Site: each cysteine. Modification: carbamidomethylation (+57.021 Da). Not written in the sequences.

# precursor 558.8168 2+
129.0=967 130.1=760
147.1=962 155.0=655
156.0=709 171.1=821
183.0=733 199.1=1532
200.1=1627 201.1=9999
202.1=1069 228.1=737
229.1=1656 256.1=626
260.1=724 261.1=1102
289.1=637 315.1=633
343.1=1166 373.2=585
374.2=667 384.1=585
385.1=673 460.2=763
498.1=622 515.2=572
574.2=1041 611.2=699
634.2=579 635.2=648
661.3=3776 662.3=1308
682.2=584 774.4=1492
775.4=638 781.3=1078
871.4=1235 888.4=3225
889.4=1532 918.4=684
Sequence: DINLSNSLLK
Match probability: 99%
Elemental formula: C48H85N13O17 | Calculated mass: 1115.6186 Da | Precursor mass error: +0.4 ppm | Matched intensity: 64% | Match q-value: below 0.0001 | Organism: Trichodesmium erythraeum | Stretches of unproven order: D1-I2
Peak identities: 129.0 = y1-H2O | 147.1 = y1 | 201.1 = a2 | 229.1 = b2 | 260.1 = y2 | 315.1 = a3 | 343.1 = b3 | 373.2 = y3 | 460.2 = y4 | 515.2 = a5 | 574.2 = y5 | 661.3 = y6 | 662.3 = y6 isotope | 774.4 = y7 | 775.4 = y7 isotope | 871.4 = y8-NH3 | 888.4 = y8 | 889.4 = y8 isotope

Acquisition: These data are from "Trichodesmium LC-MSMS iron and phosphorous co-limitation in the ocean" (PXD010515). This one is from Trichodesmium erythraeum IMS101. Experimental condition: strain: IMS101. Proteolysis: trypsin. Acquired on Orbitrap Fusion. Fragment m/z values are accurate only to about 0.5.